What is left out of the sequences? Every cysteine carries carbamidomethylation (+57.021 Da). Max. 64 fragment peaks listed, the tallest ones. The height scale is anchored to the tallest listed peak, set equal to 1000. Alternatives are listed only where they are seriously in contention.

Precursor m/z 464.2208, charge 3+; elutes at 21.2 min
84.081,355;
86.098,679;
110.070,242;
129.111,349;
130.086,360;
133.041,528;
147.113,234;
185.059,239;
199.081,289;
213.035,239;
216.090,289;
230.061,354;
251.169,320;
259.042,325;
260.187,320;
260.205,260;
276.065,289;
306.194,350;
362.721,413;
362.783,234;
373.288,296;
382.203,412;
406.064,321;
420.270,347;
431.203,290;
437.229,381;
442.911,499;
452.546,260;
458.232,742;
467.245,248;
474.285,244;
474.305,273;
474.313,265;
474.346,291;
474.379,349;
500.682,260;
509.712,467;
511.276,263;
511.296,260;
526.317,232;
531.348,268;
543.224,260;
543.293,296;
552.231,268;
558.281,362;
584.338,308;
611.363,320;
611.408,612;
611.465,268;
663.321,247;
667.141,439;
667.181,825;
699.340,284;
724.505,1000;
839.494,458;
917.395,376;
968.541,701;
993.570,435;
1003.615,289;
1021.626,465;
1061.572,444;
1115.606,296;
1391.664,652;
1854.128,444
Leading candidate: CDM[Oxidation]EDIHTLLK (confident, 99%)
Elemental formula: C57H95N15O21S2 | Error: +9.9 ppm | Share of listed intensity explained: 33% | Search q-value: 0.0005
Assigned peaks: 147.11 [y1], 260.21 [y2], 373.29 [y3], 474.31 [y4], 611.41 [y5], 306.19 [y5(2+)], 839.49 [y7], 420.27 [y7(2+)], 968.54 [y8], 1115.61 [y9], 558.28 [y9(2+)], 276.07 [b2], 667.18 [b5], 130.09 [y1-NH3], 500.68 [b8-H2O(2+)], 133.04 [a1], 84.08 [Imm-K-NH3], 86.10 [Imm-L/I], 110.07 [Imm-H]

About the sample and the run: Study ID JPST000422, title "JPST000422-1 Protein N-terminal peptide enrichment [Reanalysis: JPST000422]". HEK293T lysate in PTS buffer, TrypN digestion, SDB StageTip desalting; SCX HPLC (BioIEX) KCl gradient at pH 2.6, 1-min fractions; C18 nanoLC-MS/MS on Orbitrap Fusion Lumos, HCD top10. The proteins had been digested by trypsin. The experiment used Orbitrap Fusion Lumos as its mass spectrometer.